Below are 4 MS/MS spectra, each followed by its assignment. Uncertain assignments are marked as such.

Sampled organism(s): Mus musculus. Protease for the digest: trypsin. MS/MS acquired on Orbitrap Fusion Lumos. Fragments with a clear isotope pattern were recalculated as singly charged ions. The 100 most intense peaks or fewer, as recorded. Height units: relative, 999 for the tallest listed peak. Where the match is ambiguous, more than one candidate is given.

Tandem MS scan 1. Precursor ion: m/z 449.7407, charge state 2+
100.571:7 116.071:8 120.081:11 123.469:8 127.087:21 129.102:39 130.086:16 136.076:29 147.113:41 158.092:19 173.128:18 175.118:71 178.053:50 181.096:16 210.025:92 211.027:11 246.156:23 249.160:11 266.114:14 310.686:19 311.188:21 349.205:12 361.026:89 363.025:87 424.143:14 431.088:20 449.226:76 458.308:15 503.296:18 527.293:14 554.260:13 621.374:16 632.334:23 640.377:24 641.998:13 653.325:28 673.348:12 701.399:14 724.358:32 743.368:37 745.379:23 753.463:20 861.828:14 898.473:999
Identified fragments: none
Best match: no peptide assigned

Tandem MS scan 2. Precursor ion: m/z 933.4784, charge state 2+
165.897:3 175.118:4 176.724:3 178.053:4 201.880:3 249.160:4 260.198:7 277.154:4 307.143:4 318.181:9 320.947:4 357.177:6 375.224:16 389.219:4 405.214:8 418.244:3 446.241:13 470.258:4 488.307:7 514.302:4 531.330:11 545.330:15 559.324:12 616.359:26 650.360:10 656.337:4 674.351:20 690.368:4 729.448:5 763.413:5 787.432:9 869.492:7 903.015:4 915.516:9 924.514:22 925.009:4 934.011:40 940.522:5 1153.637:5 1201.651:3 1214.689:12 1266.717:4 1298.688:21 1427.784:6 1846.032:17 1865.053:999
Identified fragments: 869.492 (y9); 940.522 (y10 +A); 1201.651 (y12 +NF); 1298.688 (y13 +P); 277.154 (b2 +LY); 405.214 (b3 +Q); 249.160 (a2)
Best match: LYQYPNFAGPQAALANK
ID confidence: 0.45
Close rivals: anything else, probability 0.55

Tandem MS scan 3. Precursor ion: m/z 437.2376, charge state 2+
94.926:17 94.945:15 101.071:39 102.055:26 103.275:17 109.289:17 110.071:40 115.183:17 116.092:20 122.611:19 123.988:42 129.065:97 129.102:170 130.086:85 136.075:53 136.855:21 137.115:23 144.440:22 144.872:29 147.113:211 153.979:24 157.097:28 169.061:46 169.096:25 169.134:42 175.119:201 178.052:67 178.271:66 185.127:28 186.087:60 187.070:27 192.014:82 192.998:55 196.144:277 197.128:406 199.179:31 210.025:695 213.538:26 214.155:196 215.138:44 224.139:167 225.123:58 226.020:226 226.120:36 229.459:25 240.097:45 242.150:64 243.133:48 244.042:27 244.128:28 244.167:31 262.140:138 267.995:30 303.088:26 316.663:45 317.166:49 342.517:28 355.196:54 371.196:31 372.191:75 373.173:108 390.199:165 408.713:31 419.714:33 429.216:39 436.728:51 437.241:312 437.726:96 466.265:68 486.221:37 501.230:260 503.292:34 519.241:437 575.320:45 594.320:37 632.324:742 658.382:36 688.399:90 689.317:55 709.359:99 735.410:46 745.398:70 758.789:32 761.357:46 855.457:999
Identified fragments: 147.113 (y1 +K); 262.140 (y2 +D); 390.199 (y3 +Q); 519.241 (y4 +E); 632.324 (y5 +I); 316.663 (y5^2); 242.150 (b2 +QI); 129.102 (y1-18); 130.086 (y1-17); 244.128 (y2-18); 372.191 (y3-18); 373.173 (y3-17); 501.230 (y4-18); 224.139 (b2-18); 225.123 (b2-17); 466.265 (b4-18); 594.320 (b5-18); 101.071 (a1); 214.155 (a2); 486.221 (internal-IEQD); 102.055 (imm. E)
Best match: QIIEQDK
ID confidence: 0.95
Protein: Tight junction protein 2 (Tjp2, Q9Z0U1)

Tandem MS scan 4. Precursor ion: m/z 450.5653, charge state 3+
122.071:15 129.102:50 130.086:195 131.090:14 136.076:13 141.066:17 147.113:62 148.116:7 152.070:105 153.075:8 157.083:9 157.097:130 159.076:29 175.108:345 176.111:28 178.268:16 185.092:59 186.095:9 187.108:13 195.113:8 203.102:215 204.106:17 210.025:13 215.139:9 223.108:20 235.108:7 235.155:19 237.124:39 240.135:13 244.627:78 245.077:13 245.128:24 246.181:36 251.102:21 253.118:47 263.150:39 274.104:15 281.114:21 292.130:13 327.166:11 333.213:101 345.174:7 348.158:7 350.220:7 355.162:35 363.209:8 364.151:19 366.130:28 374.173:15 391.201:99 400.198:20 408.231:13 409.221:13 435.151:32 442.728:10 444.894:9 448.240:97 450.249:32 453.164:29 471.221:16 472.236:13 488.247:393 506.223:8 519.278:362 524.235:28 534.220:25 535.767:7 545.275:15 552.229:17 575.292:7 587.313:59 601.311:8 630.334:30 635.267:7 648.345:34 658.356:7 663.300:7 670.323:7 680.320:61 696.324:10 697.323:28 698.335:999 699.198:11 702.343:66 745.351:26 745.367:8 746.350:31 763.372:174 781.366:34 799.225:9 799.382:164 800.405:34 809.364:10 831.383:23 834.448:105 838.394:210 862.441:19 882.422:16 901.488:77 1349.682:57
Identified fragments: none
Best match: none found